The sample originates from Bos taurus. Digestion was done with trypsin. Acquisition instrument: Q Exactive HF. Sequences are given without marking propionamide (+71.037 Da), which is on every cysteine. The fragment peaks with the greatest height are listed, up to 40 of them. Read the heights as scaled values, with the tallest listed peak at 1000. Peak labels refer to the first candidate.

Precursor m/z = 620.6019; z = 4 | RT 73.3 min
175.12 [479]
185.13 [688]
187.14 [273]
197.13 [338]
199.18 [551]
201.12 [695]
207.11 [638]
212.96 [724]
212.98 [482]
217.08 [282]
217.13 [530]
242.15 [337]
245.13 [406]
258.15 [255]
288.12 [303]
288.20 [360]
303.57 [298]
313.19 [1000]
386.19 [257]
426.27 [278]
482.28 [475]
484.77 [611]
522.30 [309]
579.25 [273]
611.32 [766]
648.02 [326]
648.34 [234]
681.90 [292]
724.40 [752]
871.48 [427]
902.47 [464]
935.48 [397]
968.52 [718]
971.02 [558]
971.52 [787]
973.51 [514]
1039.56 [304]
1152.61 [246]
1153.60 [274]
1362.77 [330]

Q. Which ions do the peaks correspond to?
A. {"313.19": "b3", "971.52": "y18++ iso1", "611.32": "y5", "724.40": "y6", "968.52": "y8", "185.13": "b2", "484.77": "y8++", "971.02": "y18++", "217.13": "int. PF-CO", "175.12": "y1", "482.28": "y4", "871.48": "y7", "245.13": "int. PF", "242.15": "int. LQ", "1362.77": "y12", "1039.56": "y9", "288.12": "int. AES", "681.90": "y12++", "217.08": "int. ES", "426.27": "b4"}

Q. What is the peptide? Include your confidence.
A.
* ALQLLGAESPHPLLAPFLEAHVR (99%)

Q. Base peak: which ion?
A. Ion b3 is the peak at m/z 313.19: the first 3 residues (ALQ), charge 1+.

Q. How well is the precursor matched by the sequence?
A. +1.5 ppm, based on a calculated m/z of 620.6010.